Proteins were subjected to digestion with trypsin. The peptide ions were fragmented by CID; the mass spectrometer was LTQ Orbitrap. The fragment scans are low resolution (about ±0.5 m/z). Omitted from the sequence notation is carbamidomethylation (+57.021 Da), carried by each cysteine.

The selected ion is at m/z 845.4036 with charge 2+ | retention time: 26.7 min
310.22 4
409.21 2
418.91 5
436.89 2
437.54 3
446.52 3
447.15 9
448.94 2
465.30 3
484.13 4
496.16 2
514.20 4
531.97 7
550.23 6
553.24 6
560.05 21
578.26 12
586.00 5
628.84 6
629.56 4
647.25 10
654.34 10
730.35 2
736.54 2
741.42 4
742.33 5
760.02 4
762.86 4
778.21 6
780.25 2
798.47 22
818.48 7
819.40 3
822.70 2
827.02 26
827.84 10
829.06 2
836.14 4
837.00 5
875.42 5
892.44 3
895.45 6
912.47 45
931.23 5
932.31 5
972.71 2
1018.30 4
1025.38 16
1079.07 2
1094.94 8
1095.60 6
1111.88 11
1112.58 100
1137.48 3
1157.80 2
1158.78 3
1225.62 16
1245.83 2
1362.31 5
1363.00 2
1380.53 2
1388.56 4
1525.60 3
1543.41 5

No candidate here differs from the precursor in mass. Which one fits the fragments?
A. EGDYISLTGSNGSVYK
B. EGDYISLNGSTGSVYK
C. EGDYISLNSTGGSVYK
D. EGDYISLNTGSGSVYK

B

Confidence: 0.99
Peak labels: y2+ (310.22); y3+ (409.21); b4-H2O+ (447.15); b4+ (465.30); y4+ (496.16); a5+ (550.23); y5+ (553.24); b5+ (578.26); b6-H2O+ (647.25); y6+ (654.34); y7+ (741.42); b7+ (778.21); y8-H2O+ (780.25); y8+ (798.47); b8-NH3+ (875.42); b8+ (892.44); y9-NH3+ (895.45); y9+ (912.47); y10+ (1025.38); y11-NH3+ (1095.60); y11+ (1112.58); b11+ (1137.48); y12+ (1225.62); b14+ (1380.53); b15-H2O+ (1525.60)